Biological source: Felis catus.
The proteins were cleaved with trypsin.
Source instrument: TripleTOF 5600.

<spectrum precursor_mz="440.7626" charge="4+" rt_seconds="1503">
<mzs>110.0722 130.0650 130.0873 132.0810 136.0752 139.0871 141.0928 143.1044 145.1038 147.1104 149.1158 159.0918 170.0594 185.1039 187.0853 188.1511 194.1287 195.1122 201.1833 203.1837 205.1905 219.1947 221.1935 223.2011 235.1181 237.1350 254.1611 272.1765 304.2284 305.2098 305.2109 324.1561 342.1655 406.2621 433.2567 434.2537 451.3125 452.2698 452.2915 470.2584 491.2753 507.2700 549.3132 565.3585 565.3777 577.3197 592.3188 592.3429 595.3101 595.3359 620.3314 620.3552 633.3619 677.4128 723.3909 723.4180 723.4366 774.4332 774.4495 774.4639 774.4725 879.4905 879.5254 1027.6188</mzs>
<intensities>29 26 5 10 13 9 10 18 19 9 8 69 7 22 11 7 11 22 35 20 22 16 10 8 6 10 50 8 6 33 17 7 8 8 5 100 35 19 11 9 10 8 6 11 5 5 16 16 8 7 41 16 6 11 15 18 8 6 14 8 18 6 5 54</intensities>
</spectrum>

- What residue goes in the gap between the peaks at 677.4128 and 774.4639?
  With a residue mass of 97.0528, proline (P) matches the gap of 97.0511.

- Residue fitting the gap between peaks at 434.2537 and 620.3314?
  The gap equals 186.0777 and corresponds to tryptophan (W), which has a residue mass of 186.0793.

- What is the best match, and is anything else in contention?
  1. (itraq8)-EWIPRPPEK(itraq8) (prob. 99%)

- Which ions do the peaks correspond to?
  434.2537: b1
159.0918: Imm-W
1027.6188: y6
620.3314: b2
451.3125: y1
305.2109: intact tag
592.3429: a2
677.4128: y3
774.4639: y4
406.2621: a1
324.1561: int(PPE)

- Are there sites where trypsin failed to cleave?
  There are none.

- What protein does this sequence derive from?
  Platelet-activating factor acetylhydrolase IB subunit beta (PAFAH1B1, B0LSW3), residues 93 to 101.

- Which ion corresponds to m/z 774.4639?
  The annotation at m/z 774.4639 is y4, which stands for the last 4 residues (PPEK), charge 1+.

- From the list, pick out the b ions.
  b1 and b2.